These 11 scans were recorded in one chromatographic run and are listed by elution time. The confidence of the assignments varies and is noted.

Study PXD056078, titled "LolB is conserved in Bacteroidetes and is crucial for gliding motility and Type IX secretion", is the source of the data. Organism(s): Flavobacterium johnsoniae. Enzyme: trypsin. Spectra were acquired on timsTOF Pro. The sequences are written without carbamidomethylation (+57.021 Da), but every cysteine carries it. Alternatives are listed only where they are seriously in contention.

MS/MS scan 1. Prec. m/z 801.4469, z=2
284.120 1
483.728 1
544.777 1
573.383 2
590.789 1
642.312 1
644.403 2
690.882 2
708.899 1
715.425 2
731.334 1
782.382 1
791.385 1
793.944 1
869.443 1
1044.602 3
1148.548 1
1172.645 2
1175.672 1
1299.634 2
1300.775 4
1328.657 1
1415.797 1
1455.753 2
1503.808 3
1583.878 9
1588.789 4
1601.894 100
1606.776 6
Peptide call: VSDKQTEVAAANIKK (probable, 90%)
Calculated mass: 1600.8784 Da | Precursor error: +0.5 ppm | Order not shown by the fragments: V1-S2, T6-A9, A11-K14
Explained peaks:
573.383  y5
644.403  y6
1044.602  y10
1172.645  y11
1300.775  y12
1415.797  y13
1455.753  b14
284.120  b3-H2O
642.312  b6-NH3
869.443  b8-H2O

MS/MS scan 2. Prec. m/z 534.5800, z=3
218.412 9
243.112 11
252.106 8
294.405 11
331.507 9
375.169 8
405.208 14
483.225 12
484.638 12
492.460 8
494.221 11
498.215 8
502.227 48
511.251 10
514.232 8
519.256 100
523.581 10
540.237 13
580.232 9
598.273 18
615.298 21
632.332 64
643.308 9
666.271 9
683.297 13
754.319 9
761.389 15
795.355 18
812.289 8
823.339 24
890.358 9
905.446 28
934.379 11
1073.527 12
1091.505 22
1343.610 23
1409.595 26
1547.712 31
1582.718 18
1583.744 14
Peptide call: GTTNHWGSEINTER (confident, 99%)
Calculated mass: 1600.7230 Da | Precursor error: -3.0 ppm | Order not shown by the fragments: G1-H5, T12-R14
Explained peaks:
405.208  y3
519.256  y4
632.332  y5
761.389  y6
905.446  y8
1091.505  y9
754.319  b7
502.227  y4-NH3
615.298  y5-NH3
823.339  b8-H2O
1409.595  b13-H2O
252.106  int NH

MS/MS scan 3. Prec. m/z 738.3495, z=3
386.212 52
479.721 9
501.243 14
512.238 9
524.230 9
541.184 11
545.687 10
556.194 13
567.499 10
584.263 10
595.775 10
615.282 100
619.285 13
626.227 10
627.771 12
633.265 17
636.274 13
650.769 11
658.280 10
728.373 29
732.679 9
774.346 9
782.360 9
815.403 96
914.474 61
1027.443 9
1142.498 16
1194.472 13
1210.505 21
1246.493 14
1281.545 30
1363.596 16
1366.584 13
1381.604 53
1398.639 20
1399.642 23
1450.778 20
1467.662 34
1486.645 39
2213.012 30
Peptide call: YKNYNGTEGNSAVSINDPNR (probable, 90%)
Calculated mass: 2212.0145 Da | Precursor error: +5.5 ppm | Order not shown by the fragments: Y1-G9, N10-A12, P18-R20
Explained peaks:
386.212  y3
501.243  y4
615.282  y5
728.373  y6
815.403  y7
914.474  y8
1027.443  b9
1398.639  b13
1210.505  b11-H2O
1281.545  b12-H2O
1381.604  b13-NH3
1467.662  b14-H2O
732.679  parent-NH3+++
1399.642  b13 iso1

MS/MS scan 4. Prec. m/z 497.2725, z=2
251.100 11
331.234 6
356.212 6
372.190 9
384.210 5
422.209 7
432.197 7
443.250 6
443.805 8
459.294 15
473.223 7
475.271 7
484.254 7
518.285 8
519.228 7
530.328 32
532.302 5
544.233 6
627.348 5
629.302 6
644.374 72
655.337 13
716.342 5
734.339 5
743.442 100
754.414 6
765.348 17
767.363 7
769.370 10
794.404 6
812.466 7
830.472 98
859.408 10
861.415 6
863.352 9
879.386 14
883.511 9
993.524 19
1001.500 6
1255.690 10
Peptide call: YSVNAQAIK (confident, 99%)
Calculated mass: 992.5291 Da | Precursor error: +1.4 ppm | Order not shown by the fragments: I8-K9
Explained peaks:
331.234  y3
459.294  y4
530.328  y5
644.374  y6
743.442  y7
830.472  y8
251.100  b2
734.339  b7
627.348  y6-NH3
812.466  y8-H2O
716.342  b7-H2O
372.190  int SVNA

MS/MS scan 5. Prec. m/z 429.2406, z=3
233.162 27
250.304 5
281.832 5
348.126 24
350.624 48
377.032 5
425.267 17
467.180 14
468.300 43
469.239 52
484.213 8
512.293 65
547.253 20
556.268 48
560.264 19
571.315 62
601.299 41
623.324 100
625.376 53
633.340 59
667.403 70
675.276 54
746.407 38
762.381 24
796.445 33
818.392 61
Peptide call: LFTQNGISHLR (probable, 90%)
Calculated mass: 1284.6939 Da | Precursor error: +4.7 ppm | Order not shown by the fragments: L1-Q4, N5-G6, H9-R11
Explained peaks:
425.267  y3
512.293  y4
625.376  y5
796.445  y7
233.162  a2

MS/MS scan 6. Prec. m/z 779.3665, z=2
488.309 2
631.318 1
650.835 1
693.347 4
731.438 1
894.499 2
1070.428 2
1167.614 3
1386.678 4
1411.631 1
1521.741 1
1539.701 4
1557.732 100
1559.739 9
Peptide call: GDSMSWYKDELVK (probable, 90%)
Calculated mass: 1556.7181 Da | Precursor error: +0.2 ppm | Order not shown by the fragments: G1-D2, S3-M4, S5-W6, K8-D9, E10-V12
Explained peaks:
488.309  y4
731.438  y6
894.499  y7
1167.614  y9
693.347  y11++
1070.428  b9
1411.631  b12
1557.732  parent

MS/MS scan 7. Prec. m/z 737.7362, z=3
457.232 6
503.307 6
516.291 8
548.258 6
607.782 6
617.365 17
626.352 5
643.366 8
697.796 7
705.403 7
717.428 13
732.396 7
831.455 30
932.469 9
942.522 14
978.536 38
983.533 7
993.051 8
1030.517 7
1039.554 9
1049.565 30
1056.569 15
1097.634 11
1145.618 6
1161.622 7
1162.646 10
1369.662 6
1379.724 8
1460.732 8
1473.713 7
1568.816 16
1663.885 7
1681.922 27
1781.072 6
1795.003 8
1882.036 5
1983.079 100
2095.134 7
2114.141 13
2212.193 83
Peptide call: VETSIIKYDLAFDVNDKIK (confident, 98%)
Calculated mass: 2210.1835 Da | Precursor error: +1.5 ppm | Order not shown by the fragments: K7-D9, D13-V14, N15-K19
Explained peaks:
617.365  y5
831.455  y7
978.536  y8
1568.816  y13
1681.922  y14
1795.003  y15
1882.036  y16
1983.079  y17
1056.569  y18++
643.366  b6
1049.565  b9
1162.646  b10
1663.885  y14-H2O
983.533  y17-NH3++
2095.134  y18-NH3
1145.618  b10-NH3

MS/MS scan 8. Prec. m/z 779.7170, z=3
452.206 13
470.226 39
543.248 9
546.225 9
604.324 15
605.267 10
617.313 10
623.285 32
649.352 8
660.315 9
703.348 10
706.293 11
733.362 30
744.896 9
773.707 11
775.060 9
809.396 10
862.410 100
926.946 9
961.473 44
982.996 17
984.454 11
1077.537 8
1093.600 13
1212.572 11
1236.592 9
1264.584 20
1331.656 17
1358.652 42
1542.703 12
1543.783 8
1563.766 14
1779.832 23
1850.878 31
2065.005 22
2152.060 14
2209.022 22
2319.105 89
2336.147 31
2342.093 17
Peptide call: QGSTLAYSHGFNIVEEGMQIR (probable, 90%)
Calculated mass: 2336.1219 Da | Precursor error: +3.1 ppm | Order not shown by the fragments: Q1-G2, T4-L5, Y7-I13, G17-R21
Explained peaks:
604.324  y5
733.362  y6
862.410  y7
961.473  y8
1779.832  y15
1850.878  y16
2065.005  y18
2152.060  y19
470.226  b5-NH3
703.348  b7-H2O
984.454  b10-H2O
623.285  b12-H2O++
1358.652  b13-H2O
773.707  parent-H2O+++

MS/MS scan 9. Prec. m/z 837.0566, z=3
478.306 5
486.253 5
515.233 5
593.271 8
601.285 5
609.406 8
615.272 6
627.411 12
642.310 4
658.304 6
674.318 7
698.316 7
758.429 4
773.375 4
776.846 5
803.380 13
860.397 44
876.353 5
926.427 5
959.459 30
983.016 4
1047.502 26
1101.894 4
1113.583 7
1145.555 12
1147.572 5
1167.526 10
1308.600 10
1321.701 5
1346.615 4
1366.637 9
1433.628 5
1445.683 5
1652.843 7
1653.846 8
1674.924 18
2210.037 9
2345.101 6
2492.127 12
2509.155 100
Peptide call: WDDKINDNLSYWVGGNFSHNK (probable, 90%)
Calculated mass: 2508.1458 Da | Precursor error: +0.9 ppm | Order not shown by the fragments: W1-I5, N6-L9, G15-K21
Explained peaks:
803.380  y7
860.397  y8
959.459  y9
1145.555  y10
1308.600  y11
698.316  y12++
926.427  y16++
601.285  b10++
1346.615  b11-H2O
2509.155  parent

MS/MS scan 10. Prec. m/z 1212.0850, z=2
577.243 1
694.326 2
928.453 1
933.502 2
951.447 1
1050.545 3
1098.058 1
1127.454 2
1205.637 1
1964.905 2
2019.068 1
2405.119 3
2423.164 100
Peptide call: YCGVTISGITVQESPNWLQDR (possible, 60%); other (possible, 40%)
Explained peaks:
928.453  y7
1050.545  y19++
694.326  b6
951.447  b9
2423.164  parent

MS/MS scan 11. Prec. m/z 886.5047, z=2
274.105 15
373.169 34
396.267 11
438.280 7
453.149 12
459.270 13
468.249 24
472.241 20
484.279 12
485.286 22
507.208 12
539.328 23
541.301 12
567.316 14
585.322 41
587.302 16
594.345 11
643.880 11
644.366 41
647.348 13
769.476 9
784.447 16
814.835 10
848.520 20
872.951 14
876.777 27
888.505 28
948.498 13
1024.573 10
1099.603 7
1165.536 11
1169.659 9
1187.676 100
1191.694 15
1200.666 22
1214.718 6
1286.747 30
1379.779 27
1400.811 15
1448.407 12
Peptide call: GDTVLVPAAINAFVLSGK (possible, 60%); other (possible, 40%)
Explained peaks:
1187.676  y12
594.345  y12++
1286.747  y13
643.880  y13++
274.105  b3
373.169  b4
585.322  b6
1169.659  y12-H2O
468.249  b5-H2O
567.316  b6-H2O